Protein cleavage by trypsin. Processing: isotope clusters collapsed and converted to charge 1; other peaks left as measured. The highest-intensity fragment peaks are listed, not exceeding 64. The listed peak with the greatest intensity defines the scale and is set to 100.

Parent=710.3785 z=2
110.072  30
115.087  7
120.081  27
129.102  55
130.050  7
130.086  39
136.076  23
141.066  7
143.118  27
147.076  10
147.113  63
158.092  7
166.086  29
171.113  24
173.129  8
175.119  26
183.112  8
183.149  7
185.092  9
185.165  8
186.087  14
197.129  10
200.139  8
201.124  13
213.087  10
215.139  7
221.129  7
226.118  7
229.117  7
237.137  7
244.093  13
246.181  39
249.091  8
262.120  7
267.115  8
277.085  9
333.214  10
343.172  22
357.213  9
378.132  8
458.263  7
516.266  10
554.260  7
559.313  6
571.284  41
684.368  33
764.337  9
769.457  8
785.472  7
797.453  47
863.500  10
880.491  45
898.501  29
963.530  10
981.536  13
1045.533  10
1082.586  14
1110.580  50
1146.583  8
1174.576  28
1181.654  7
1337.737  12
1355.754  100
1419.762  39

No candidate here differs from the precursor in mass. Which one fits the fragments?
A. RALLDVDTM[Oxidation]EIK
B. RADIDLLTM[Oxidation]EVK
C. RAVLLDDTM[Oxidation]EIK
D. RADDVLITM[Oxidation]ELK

B fits best. For the b and y ions, the match counts are 2 for A, 9 for B, 2 for C and 4 for D.

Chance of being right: 0.99
Fragment assignments: 147.11 y1; 129.10 y1-H2O; 1110.58 b10-CH4SO; 797.45 b7; 880.49 b8-H2O; 571.28 b5; 130.09 y1-NH3; 246.18 y2; 684.37 b6; 898.50 b8; 1174.58 b10; 343.17 b3; 981.54 b9-CH4SO; 1045.53 b9; 357.21 y3-H2O; 769.46 a7; 378.13 internal TM[Oxidation]E; 1146.58 a10; 785.47 y7-CH4SO; 554.26 b5-NH3; 458.26 y4-CH4SO